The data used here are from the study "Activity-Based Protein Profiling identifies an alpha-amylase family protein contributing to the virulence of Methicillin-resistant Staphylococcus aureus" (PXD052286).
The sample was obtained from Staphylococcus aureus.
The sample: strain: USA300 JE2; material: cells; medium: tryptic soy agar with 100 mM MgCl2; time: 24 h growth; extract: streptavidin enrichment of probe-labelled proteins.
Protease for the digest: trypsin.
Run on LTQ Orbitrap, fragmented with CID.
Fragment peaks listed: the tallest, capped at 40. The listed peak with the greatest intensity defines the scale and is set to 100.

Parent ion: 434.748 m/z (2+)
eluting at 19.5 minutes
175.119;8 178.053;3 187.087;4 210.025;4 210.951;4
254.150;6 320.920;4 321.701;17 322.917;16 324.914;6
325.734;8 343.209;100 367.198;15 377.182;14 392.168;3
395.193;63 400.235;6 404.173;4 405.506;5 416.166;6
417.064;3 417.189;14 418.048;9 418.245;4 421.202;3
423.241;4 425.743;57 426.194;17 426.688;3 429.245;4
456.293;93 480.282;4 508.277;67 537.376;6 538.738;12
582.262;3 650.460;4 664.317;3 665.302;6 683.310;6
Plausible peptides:
1. EPSVLPAR | 95%
Explained intensity: 65%
Backbone bonds with an ion: 4 of 7
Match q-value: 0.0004
Observed mass: 867.481 Da
Order not fixed by the main ion series: E1-P2, S3-V4, P6-A7
Fragment assignments: y1 175.119, y6^2 321.701, y3 343.209, b4-H2O 395.193, p-H2O^2 425.743, y4 456.293, b5-H2O 508.277